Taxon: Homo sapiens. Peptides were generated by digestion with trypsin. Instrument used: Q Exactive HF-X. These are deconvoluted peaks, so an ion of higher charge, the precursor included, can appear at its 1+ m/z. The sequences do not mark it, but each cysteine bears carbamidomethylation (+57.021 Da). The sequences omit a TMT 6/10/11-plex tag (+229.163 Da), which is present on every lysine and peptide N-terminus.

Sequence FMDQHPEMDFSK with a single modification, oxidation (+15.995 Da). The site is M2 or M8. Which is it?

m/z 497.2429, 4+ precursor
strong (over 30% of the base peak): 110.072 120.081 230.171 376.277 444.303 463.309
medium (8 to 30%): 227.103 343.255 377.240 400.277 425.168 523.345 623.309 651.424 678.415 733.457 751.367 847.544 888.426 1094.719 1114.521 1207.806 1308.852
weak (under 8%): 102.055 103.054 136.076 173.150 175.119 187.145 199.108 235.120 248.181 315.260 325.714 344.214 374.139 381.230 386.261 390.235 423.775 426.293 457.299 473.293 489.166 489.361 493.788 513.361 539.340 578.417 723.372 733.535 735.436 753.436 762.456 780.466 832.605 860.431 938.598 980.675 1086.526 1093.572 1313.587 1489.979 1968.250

The position is M8, as in FMDQHPEM[Oxidation]DFSK. M8 accounts for b3 at 623.309, b4 at 751.367 and b5 at 888.426, which M2 cannot do.

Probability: 99%
Annotation: 102.055 immonium E, 110.072 immonium H, 120.081 immonium F, 199.108 internal PE-CO, 227.103 internal PE, 230.171 intact tag, 235.120 internal HP, 374.139 internal PEM[Oxidation], 376.277 y1, 377.240 b1, 463.309 y2, 489.166 internal PEM[Oxidation]D, 623.309 b3, 723.372 a4, 751.367 b4, 860.431 a5, 888.426 b5, 1086.526 a7, 1114.521 b7